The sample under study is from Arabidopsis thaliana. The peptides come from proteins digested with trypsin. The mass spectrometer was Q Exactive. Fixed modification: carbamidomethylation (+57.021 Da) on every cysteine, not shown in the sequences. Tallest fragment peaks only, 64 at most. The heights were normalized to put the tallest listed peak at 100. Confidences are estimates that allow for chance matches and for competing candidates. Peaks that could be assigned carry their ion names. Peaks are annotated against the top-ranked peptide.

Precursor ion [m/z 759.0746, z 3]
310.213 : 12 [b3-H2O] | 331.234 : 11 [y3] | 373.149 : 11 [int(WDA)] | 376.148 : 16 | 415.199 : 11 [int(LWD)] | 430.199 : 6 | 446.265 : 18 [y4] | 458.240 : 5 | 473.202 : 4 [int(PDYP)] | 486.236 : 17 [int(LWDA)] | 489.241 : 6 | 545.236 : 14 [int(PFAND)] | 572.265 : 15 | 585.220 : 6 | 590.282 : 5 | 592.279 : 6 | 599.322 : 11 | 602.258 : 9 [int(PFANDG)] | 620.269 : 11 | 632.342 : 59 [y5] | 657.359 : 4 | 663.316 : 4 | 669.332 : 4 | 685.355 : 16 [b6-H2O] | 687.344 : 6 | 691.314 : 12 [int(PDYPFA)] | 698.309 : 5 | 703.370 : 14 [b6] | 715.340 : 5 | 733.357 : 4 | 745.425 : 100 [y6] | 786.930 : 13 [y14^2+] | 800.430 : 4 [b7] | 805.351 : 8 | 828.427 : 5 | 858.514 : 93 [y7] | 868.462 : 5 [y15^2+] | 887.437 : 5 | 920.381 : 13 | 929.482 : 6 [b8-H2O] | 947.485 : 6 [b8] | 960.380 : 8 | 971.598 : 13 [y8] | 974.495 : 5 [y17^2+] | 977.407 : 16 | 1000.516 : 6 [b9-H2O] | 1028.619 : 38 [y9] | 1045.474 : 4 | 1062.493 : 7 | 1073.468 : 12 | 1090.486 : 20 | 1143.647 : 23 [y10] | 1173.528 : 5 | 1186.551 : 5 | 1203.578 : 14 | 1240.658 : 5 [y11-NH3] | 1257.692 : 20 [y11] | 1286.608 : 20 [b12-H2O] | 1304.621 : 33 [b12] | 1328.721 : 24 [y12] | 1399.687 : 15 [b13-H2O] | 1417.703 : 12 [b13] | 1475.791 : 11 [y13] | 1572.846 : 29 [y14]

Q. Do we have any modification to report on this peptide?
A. The answer is no.

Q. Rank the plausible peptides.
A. LTIPDYPFANDGLILWDAIK (confidence 0.99)

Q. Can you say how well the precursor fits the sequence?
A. The theoretical m/z is 759.0718, which gives an error of +3.7 ppm.

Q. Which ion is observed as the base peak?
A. The peak at m/z 745.425 belongs to y6, i.e. the last 6 residues (LWDAIK), charge 1+.

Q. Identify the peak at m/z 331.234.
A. m/z 331.234 is y3: the last 3 residues (AIK), charge 1+.